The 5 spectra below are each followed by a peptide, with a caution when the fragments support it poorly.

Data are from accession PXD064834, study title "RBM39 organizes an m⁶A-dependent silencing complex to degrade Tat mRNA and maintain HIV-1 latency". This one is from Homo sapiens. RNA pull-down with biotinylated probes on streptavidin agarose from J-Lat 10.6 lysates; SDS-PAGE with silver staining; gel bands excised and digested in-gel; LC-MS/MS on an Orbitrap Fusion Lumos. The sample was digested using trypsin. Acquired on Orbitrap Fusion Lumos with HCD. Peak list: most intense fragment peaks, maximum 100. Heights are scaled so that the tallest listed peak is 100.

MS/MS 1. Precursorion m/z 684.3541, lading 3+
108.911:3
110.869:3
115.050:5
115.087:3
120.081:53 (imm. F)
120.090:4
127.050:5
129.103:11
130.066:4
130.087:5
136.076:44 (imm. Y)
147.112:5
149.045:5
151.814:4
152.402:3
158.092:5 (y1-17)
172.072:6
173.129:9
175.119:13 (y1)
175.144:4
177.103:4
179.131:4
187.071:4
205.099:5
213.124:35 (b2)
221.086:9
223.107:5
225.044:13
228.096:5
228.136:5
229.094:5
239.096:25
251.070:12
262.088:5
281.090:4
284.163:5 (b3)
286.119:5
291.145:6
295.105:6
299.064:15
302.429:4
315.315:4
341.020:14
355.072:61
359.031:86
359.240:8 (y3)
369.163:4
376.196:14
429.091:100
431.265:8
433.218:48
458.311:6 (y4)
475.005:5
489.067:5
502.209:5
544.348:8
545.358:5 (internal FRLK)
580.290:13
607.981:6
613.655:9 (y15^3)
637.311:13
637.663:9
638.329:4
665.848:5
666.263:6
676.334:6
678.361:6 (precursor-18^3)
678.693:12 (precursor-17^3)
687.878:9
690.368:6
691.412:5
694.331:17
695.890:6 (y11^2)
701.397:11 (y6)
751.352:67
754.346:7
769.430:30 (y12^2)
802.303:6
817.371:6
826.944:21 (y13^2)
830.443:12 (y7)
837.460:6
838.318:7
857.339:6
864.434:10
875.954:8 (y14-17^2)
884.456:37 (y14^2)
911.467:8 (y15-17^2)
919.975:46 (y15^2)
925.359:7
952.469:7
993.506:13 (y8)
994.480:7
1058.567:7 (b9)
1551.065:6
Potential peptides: {"[+27.9949]-LAADDFRLKYENEVALR": "65%"}

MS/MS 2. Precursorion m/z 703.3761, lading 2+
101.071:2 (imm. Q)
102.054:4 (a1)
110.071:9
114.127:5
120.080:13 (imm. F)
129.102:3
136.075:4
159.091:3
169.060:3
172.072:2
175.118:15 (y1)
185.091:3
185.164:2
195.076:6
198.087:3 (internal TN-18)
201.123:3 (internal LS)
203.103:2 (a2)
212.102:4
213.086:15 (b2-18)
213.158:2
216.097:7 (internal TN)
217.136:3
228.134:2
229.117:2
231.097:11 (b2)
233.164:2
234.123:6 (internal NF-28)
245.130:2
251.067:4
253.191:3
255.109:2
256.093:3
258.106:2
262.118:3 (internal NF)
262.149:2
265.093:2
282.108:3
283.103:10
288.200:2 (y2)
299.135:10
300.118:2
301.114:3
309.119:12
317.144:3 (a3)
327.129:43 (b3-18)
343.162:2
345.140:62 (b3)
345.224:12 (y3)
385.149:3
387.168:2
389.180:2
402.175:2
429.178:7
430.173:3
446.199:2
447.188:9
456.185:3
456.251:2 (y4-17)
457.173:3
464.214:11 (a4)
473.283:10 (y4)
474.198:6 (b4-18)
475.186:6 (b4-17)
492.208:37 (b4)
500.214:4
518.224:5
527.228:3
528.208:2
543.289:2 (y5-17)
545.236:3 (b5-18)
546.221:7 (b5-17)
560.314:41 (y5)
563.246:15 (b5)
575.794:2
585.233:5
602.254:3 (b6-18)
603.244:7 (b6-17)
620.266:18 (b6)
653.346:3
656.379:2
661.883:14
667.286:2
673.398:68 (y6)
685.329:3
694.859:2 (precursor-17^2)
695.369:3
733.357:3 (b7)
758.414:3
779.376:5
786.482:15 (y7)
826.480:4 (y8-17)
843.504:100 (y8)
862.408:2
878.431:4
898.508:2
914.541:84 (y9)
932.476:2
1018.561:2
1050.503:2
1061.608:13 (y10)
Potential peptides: {"[+27.9949]-TTNFAGILSQGLR": "85%"}
Error: +1.1 ppm

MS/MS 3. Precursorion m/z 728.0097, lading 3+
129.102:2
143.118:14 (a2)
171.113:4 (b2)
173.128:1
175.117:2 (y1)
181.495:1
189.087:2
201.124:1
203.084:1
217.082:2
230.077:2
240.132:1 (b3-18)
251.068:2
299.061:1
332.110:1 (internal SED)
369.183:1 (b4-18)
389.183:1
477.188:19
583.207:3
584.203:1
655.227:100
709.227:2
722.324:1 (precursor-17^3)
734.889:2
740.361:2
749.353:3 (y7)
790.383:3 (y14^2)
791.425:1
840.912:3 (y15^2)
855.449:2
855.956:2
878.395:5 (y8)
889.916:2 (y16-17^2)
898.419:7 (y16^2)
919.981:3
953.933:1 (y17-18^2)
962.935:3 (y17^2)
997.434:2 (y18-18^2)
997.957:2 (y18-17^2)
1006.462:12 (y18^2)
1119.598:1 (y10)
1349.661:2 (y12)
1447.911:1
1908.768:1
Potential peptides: {"GLSEDTTEETLKESFD[-18.0106]GSVR": "65%", "GLSEDTTEETLKES[-18.0106]FDGSVR": "10%", "GLSEDTTEETLKESFDGS[-18.0106]VR": "10%"}
Positional isomers that this scan does not fully resolve.

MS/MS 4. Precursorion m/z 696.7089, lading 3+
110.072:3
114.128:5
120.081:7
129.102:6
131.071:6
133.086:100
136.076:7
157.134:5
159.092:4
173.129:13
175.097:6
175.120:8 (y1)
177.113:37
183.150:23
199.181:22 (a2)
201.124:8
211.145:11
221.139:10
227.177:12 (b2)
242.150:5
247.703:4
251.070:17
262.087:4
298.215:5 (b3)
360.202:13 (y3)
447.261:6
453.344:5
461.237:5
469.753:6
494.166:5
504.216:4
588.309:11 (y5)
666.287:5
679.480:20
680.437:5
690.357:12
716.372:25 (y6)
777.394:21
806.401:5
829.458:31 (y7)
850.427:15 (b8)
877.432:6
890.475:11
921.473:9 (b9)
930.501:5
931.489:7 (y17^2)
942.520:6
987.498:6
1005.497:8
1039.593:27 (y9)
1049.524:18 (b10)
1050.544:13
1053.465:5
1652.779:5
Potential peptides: {"IIAATIENAQPILQIDNAR with an aluminium ion in place of three protons (+23.958 Da); the site is not settled": "90%"}

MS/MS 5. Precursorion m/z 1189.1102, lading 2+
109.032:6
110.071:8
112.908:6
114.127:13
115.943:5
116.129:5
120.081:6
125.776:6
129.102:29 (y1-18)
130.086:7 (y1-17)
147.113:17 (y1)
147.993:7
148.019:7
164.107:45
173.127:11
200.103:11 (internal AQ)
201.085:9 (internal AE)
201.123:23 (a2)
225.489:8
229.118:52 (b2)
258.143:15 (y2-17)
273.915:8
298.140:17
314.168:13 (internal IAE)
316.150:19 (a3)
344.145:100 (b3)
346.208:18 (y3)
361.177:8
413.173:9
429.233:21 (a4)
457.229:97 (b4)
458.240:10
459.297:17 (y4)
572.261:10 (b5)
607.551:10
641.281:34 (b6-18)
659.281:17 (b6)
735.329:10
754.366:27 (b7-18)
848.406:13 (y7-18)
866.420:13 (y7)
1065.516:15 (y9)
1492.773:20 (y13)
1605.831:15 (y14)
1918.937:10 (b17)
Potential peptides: {"[+27.9949]-SLDLDSIIAEVKAQYEDIAQK": "80%"}